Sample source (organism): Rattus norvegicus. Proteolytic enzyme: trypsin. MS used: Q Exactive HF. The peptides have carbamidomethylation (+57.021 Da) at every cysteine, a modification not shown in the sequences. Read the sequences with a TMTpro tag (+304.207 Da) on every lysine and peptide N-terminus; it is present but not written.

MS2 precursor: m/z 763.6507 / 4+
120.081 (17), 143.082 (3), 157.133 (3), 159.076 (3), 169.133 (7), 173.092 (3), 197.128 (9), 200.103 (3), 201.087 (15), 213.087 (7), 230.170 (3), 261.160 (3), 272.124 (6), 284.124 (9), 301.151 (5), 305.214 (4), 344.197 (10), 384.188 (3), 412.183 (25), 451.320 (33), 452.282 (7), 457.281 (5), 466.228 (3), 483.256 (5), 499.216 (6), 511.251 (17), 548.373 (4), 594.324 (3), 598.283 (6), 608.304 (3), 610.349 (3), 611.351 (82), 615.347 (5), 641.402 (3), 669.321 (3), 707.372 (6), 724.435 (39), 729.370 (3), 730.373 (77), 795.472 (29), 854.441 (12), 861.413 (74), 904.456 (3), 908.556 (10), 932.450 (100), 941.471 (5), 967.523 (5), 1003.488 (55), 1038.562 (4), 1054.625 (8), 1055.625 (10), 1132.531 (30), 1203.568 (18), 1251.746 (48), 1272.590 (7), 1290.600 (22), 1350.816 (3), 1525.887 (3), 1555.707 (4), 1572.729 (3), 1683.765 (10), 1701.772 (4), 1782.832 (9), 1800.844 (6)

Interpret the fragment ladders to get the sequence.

Charge 4+ and m/z 763.6507 put the neutral mass of the precursor at 3050.574 Da.

The y-ion series, read from the C-terminus, with a start of 19.018 (water plus a proton):
y1 451.320: +432.302 = K(+304.21)
y2 611.351: +160.031 = C(+57.02)
y3 724.435: +113.084 = L/I
y4 795.472: +71.037 = A
y5 908.556: +113.084 = L/I
y6 1055.625: +147.069 = F
y8 1251.746: +196.121 = maybe P + V; order not shown
y9 1350.816: +99.070 = V
Beyond the last y ion, up to the whole peptide (MH+): 1700.76 = a gap of unknown composition

b fragments, read from the N-terminus, starting with one proton (1.007):
b1 452.282: +451.275 = F with the terminal +304.21
b2 615.347: +163.065 = Y
b3 730.373: +115.026 = D
b4 861.413: +131.040 = M
b5 932.450: +71.037 = A
b6 1003.488: +71.038 = A
b7 1132.531: +129.043 = E
b8 1203.568: +71.037 = A
b9 1290.600: +87.032 = S
b? 1701.772: +411.172 = a gap of unknown composition
b? 1800.844: +99.072 = V

Sequence with mass gaps: FYDMAAEAS[gap 411.172]V[gap 196.121]FLALCK. Each L may be isoleucine.

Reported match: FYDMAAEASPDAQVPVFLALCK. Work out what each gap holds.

The gap of 411.172 is PDAQ, calculated 411.175.
The gap of 196.121 is PV, calculated 196.121.
Its calculated mass is 3050.574 Da, and the precursor gives 3050.574.

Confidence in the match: confident, 99%
Peak labels:
y1: 451.320
y2: 611.351
y3: 724.435
y4: 795.472
y5: 908.556
y6: 1055.625
y8: 1251.746
y9: 1350.816
b1: 452.282
b2: 615.347
b3: 730.373
b4: 861.413
b5: 932.450
b6: 1003.488
b7: 1132.531
b8: 1203.568
b9: 1290.600
b13: 1701.772
b14: 1800.844
y2-NH3: 594.324
b9-H2O: 1272.590
b12-H2O: 1555.707
b13-H2O: 1683.765
b14-H2O: 1782.832
a5: 904.456
int. AA: 143.082
int. AS: 159.076
int. VP-CO: 169.133
int. AE-CO: 173.092
int. VP: 197.128
int. AQ: 200.103
int. AE: 201.087
int. PD: 213.087
int. FL: 261.160
int. AAE: 272.124
int. PDA: 284.124
int. PVF: 344.197
int. PDAQ: 412.183
int. PVFL: 457.281
int. PDAQV: 511.251
int. PDAQVP: 608.304
int. PVFLAL: 641.402
imm(F): 120.081
tag ion: 305.214